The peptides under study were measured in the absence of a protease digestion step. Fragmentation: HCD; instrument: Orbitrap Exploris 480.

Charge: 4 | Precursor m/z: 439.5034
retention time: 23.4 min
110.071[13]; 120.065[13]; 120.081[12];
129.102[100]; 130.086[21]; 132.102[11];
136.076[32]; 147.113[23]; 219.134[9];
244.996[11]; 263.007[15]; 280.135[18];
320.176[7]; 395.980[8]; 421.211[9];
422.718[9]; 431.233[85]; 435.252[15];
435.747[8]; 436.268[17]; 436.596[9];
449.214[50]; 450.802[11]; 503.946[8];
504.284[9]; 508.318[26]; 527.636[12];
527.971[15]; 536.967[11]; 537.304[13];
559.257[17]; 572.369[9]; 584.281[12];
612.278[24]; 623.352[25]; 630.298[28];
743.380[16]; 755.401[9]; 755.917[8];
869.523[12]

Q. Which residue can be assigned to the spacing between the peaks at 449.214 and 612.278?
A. A residue mass of 163.063, that of tyrosine (Y), matches the observed gap of 163.064.

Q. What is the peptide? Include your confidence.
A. RYEYKDGSRKLLVK, 99%

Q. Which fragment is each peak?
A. 129.10 y1-H2O, 130.09 y1-NH3, 136.08 imm(Y), 147.11 y1, 320.18 b2, 421.21 int(EYK), 435.25 prec-NH3++++, 436.27 y11+++, 449.21 b3, 450.80 y8++, 503.95 b12+++, 504.28 b12+++ 13C, 508.32 y9++, 536.97 b13+++, 537.30 b13+++ 13C, 572.37 y10++, 584.28 a4, 612.28 b4, 755.40 b12++

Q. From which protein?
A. Proteasome inhibitor PI31 subunit (PSMF1, Q92530, Homo sapiens), residues 68 to 81.